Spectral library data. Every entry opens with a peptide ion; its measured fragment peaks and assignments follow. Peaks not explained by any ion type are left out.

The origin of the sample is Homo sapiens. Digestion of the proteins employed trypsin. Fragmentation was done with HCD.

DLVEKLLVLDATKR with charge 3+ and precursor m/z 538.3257
[102.055,3] immonium E
[175.119,21] y_1
[201.123,100] a_2
[229.118,49] b_2
[238.153,7] y_4^2
[240.134,6] int. EK-H2O
[242.189,4] int. KL
[258.145,6] int. EK
[295.665,5] y_5^2
[328.187,4] b_3
[352.209,23] y_6^2
[371.228,3] int. EKL
[397.243,4] b_7-H2O^2
[404.260,11] y_3
[454.339,4] int. KLLV
[462.288,7] y_12^3
[475.300,28] y_4
[514.823,3] y_9^2
[532.320,5] parent-H2O^3
[578.879,20] y_10^2
[590.327,62] y_5
[643.395,46] y_11^2
[692.931,52] y_12^2
[698.408,19] b_6
[703.412,50] y_6
[802.482,26] y_7
[811.493,39] b_7
[910.561,19] b_8
[915.562,16] y_8
[1028.639,17] y_9
Confidence: 0.99

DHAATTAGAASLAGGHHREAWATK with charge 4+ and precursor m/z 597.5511
[101.072,24] int. AG-CO
[102.056,23] immonium E
[110.072,46] immonium H
[116.072,21] y_2-NH3^2
[129.066,15] int. AG
[129.103,73] y_1-H2O
[130.087,47] y_1-NH3
[147.113,73] y_1
[173.093,14] int. AT
[173.129,22] int. SL-CO
[201.124,21] int. SL
[212.103,11] int. TAG-H2O
[230.115,12] int. TAG
[248.161,22] y_2
[253.094,24] b_2
[324.132,24] b_3
[325.649,14] b_7-H2O^2
[334.656,7] b_7^2
[363.164,13] b_8^2
[395.168,13] b_4
[398.683,24] b_9^2
[478.209,7] b_5-H2O
[478.586,17] y_13^3
[589.291,12] b_14-H2O^2
[625.316,63] y_11^2
[650.296,17] b_7-H2O
[660.834,100] y_12^2
[707.308,13] b_8-H2O
[717.376,50] y_13^2
[725.322,61] b_8
[760.893,68] y_14^2
[761.393,81] y_14^2+i
[796.396,49] parent^3
[936.421,13] b_11-H2O
Confidence: 0.99